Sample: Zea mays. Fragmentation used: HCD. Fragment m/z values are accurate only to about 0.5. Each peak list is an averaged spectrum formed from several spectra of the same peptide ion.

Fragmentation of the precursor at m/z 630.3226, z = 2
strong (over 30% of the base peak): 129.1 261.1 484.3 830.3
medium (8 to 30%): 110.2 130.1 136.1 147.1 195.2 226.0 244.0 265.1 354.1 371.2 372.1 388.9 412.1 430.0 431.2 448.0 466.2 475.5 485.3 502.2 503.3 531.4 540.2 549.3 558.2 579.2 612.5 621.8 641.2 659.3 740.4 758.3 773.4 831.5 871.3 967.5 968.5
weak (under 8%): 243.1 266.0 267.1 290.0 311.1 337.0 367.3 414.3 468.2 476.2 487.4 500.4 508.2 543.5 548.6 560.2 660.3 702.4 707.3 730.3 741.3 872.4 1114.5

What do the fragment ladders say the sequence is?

Neutral precursor mass: 1258.631 Da, from m/z 630.3226 at charge 2+.

y series, C-terminal residue first, counted from water plus a proton (19.018):
y1 147.1: +128.1 = K/Q
y2 261.1: +114.0 = N
y3 388.9: +127.8 = K/Q
y4 502.2: +113.3 = L/I
y6 702.4: +200.2 = a gap, perhaps A + E, or C + P, or L/I + S, or T + V
y7 773.4: +71.0 = A
y8 830.3: +56.9 = G
y9 967.5: +137.2 = H
From: last y ion; to: whole peptide (MH+); difference: 292.1 = a gap, perhaps E + Y

With a proton (1.007) as the starting point, the b ladder from the N-terminus reads:
b? 430.0: +429.0 = residues left unassigned
b? 558.2: +128.2 = a gap, perhaps K/Q, or A + G
b? 659.3: +101.1 = T
b? 758.3: +99.0 = V
b? 871.3: +113.0 = L/I
The last b ion falls 370.3 short of MH+ minus water, which corresponds to residues left unassigned

The steps fix <292.1>HGATVL(K/Q)N(K/Q), where a mass stands for residues that they leave open. L is written for L/I.

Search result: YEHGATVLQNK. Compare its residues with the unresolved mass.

YE weighs 292.106, for the gap of 292.1.
Calculated mass 1258.631 Da; observed 1258.631 Da.

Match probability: 99%
Marked peaks: {"H immonium": 110.2, "y1-H2O": 129.1, "y1": 147.1, "y2-H2O": 243.1, "y2-NH3": 244.0, "y2": 261.1, "a2": 265.1, "y3-H2O": 371.2, "y3-NH3": 372.1, "y3": 388.9, "b3-H2O": 412.1, "b3": 430.0, "y9^2 or y4-H2O": 484.3, "y4": 502.2, "b5-H2O": 540.2, "b5": 558.2, "b6-H2O": 641.2, "b6": 659.3, "y6": 702.4, "a7": 730.3, "b7-H2O": 740.4, "b7-H2O+i": 741.3, "b7": 758.3, "y7": 773.4, "y8": 830.3, "y8+i": 831.5, "b8": 871.3, "b8+i": 872.4, "y9": 967.5, "y9+i": 968.5}